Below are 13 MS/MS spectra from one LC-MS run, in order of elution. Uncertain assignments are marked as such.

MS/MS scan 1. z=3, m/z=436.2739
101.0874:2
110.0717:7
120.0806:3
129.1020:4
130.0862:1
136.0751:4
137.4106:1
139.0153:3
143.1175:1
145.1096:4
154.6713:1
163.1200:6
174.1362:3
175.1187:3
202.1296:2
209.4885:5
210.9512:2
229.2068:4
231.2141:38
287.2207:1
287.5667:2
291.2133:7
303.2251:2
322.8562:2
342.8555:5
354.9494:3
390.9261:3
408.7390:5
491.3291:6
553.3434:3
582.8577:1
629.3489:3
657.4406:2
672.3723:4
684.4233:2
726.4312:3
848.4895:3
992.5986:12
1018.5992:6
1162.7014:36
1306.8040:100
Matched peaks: 145.1096: tag ion, 174.1362: a1, 202.1296: b1, 287.2207: a2, 291.2133: y1, 408.7390: b6++, 491.3291: y3, 553.3434: y8++, 684.4233: b5-NH3, 992.5986: y7, 1306.8040: precursor
Candidate sequences: {"[iTRAQ4plex]-GIGGK[iTRAQ4plex]DSLK[iTRAQ4plex]": "tentative"}
Precursor neutral mass: 1305.800 Da

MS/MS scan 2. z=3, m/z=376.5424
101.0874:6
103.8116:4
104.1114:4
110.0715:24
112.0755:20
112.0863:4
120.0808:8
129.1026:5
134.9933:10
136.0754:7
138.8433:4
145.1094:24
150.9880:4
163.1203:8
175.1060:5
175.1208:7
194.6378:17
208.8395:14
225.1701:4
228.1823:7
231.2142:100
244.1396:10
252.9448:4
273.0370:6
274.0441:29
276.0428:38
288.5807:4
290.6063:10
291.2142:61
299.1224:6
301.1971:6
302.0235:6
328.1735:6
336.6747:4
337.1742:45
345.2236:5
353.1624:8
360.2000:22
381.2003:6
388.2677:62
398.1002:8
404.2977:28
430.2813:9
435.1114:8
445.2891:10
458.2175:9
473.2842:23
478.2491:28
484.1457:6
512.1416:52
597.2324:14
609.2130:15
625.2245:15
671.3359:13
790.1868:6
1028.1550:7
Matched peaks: no assignments
Candidate sequences: unknown
Precursor neutral mass: 1126.605 Da

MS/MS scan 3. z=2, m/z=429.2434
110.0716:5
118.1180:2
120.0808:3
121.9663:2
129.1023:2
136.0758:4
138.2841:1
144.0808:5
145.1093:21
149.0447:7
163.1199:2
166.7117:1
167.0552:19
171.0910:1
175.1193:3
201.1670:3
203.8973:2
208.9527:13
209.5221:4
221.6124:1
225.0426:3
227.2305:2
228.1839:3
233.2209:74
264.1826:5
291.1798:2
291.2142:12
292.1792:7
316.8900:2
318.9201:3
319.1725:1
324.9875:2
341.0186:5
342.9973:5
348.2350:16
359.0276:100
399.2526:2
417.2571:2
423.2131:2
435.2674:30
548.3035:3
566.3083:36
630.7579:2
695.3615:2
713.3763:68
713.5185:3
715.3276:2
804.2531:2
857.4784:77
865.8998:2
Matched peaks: no assignments
Candidate sequences: not identified
Precursor neutral mass: 856.472 Da

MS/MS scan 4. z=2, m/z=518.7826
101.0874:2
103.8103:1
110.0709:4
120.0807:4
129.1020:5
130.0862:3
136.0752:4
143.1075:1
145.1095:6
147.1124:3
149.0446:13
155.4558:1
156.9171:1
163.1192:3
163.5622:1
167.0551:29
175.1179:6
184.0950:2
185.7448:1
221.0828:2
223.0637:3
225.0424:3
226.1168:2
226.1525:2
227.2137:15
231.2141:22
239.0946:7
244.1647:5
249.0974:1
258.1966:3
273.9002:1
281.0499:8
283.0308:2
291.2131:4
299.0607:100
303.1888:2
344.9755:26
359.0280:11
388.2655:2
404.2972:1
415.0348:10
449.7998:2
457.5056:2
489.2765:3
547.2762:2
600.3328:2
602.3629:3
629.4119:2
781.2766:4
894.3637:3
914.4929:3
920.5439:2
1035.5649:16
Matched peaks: no assignments
Candidate sequences: unknown
Precursor neutral mass: 1035.551 Da

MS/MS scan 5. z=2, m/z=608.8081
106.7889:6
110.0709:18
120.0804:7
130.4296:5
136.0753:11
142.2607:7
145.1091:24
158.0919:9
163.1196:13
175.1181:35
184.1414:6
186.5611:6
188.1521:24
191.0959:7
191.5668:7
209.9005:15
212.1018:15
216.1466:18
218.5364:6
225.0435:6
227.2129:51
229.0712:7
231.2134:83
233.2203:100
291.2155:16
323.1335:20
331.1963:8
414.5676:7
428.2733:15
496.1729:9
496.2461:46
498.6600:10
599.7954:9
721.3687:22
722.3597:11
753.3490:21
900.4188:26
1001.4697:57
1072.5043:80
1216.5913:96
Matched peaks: 120.0804: immonium F, 136.0753: immonium Y, 145.1091: tag ion, 158.0919: y1-NH3, 175.1181: y1, 188.1521: a1, 216.1466: b1, 496.2461: y4, 599.7954: precursor-H2O++, 721.3687: b6, 753.3490: y7, 900.4188: y8, 1001.4697: y9
Candidate sequences: {"[iTRAQ4plex]-ATFAADYSAR": "good"}
Modified residues: an iTRAQ 4-plex tag on the N-terminus; Cleavages seen: 5 of 9; Precursor neutral mass: 1215.602 Da

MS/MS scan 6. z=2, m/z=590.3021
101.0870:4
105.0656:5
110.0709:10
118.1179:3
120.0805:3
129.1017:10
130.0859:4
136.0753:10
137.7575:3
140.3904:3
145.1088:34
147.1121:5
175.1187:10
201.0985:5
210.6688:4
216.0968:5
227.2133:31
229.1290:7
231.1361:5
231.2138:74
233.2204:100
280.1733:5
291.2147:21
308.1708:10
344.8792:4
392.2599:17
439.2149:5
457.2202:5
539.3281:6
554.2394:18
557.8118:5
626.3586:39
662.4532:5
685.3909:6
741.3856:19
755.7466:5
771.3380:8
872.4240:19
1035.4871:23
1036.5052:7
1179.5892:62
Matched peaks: 120.0805: immonium F, 145.1088: tag ion, 291.2147: y1, 439.2149: b2, 539.3281: y3, 554.2394: b3, 626.3586: y4, 741.3856: y5, 1179.5892: precursor
Candidate sequences: {"[iTRAQ4plex]-M[Oxidation]FDSTFK[iTRAQ4plex]": "tentative"}
Precursor neutral mass: 1178.590 Da

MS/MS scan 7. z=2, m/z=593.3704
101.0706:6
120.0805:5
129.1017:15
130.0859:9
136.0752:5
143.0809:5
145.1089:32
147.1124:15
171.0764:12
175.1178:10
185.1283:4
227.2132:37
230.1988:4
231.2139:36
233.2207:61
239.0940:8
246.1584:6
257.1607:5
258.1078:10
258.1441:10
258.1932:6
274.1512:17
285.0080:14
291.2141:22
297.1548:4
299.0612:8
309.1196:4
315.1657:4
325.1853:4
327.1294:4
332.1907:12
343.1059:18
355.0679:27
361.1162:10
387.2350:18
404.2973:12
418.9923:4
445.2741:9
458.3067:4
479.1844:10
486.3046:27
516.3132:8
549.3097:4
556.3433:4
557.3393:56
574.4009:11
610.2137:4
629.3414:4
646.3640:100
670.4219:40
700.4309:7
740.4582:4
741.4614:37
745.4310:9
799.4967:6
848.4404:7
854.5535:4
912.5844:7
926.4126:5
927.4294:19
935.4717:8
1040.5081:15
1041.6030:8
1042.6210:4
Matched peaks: 145.1089: tag ion, 175.1178: y1, 246.1584: y2, 274.1512: b1, 387.2350: b2, 458.3067: a3, 486.3046: b3, 557.3393: b4, 700.4309: y6, 799.4967: y7, 912.5844: y8
Candidate sequences: {"[iTRAQ4plex]-EIVARARAR": "fair"}
Precursor neutral mass: 1184.726 Da

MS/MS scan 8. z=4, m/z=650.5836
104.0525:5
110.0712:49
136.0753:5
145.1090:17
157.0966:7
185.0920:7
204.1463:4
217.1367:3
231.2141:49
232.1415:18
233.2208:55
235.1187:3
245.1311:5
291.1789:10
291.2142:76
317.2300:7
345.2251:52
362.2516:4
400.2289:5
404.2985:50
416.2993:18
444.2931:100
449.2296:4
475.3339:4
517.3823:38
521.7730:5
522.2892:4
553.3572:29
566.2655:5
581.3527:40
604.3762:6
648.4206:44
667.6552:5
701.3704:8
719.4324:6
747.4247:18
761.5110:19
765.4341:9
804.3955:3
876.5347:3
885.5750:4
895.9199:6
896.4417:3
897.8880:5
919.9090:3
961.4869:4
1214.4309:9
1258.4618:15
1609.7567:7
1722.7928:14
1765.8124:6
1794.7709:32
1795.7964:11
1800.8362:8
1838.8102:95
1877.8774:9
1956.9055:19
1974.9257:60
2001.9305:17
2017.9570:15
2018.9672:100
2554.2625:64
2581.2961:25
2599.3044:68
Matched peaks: no assignments
Candidate sequences: none found
Precursor neutral mass: 2598.305 Da

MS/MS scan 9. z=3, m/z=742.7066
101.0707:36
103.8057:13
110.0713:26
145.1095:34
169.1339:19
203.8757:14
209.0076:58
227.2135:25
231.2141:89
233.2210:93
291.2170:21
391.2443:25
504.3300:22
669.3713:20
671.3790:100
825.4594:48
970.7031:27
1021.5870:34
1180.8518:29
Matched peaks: no assignments
Candidate sequences: none found
Precursor neutral mass: 2225.098 Da

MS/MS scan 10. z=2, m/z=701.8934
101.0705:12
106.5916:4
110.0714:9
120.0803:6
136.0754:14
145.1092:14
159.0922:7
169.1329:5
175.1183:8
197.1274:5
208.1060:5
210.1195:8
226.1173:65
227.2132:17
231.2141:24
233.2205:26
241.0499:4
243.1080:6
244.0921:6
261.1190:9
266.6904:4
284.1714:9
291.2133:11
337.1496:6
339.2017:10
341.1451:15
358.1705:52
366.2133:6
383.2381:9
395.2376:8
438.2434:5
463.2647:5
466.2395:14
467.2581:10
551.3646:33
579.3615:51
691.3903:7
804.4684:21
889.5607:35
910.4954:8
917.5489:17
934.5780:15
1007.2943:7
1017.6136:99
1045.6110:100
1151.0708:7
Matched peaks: no assignments
Candidate sequences: no reliable match
Precursor neutral mass: 1401.772 Da

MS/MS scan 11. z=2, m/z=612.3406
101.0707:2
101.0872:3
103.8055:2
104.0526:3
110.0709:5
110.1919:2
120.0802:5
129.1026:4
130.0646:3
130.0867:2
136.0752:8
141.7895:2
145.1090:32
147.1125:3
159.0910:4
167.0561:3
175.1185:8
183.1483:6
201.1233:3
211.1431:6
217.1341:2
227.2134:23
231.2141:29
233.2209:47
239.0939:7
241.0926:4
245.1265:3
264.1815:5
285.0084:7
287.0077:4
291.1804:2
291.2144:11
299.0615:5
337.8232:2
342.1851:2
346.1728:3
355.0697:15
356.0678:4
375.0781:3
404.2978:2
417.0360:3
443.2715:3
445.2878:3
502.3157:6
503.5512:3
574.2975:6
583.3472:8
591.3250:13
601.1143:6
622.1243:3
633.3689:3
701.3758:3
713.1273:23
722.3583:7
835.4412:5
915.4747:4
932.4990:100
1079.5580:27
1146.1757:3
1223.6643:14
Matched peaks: 104.0526: immonium M, 120.0802: immonium F, 145.1090: tag ion, 175.1185: y1, 264.1815: a1, 342.1851: internal PIM, 346.1728: internal PFT, 502.3157: b3, 574.2975: y5-NH3, 591.3250: y5, 722.3583: y6, 835.4412: y7, 915.4747: y8-NH3, 932.4990: y8, 1223.6643: precursor
Candidate sequences: {"[iTRAQ4plex]-FPIMPFTAR": "fair"}
Precursor neutral mass: 1222.667 Da

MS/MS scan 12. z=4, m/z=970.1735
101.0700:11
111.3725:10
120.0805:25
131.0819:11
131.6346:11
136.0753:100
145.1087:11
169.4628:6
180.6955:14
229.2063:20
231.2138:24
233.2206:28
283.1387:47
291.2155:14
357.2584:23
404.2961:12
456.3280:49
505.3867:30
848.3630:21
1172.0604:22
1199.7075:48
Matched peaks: no assignments
Candidate sequences: no reliable match
Precursor neutral mass: 3876.665 Da

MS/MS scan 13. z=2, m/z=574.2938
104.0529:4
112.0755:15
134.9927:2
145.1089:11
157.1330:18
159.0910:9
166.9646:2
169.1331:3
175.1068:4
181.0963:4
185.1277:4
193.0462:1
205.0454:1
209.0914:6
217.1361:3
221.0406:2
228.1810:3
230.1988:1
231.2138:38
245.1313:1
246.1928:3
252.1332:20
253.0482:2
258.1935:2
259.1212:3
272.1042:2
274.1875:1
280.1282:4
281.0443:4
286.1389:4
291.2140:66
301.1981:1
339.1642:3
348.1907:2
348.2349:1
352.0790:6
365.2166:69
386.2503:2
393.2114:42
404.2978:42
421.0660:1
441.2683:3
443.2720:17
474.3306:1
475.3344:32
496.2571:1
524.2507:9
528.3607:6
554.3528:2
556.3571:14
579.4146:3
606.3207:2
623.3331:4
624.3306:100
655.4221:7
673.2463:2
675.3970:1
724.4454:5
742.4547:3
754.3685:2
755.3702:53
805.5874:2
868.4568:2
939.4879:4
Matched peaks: no assignments
Candidate sequences: no reliable match
Precursor neutral mass: 1146.573 Da

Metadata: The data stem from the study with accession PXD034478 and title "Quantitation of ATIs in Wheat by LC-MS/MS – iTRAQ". Species listed for the study: Triticum aestivum and Triticum turgidum subsp. durum. Amylase/trypsin inhibitors (ATIs) were silenced in common wheat (Bobwhite, by RNAi) and durum wheat (Svevo, by CRISPR-Cas9 editing), and controls and silenced lines were compared by several LC-MS/MS quantitation approaches. In this iTRAQ dataset each durum or common wheat repetition combined the control cultivar (two channels) and one silenced line (two channels) in a 4-plex, fractionated into 12 high-pH fractions. Conditions of this sample: material: wholemeal flour (grain); extract: total extractable protein (50% 1-propanol, Tris-HCl, DTT), tryptic peptides; itraq mix: control cultivar (114, 116) and ATI-silenced line (115, 117). The digest was prepared with trypsin. Spectra were acquired on Q Exactive HF.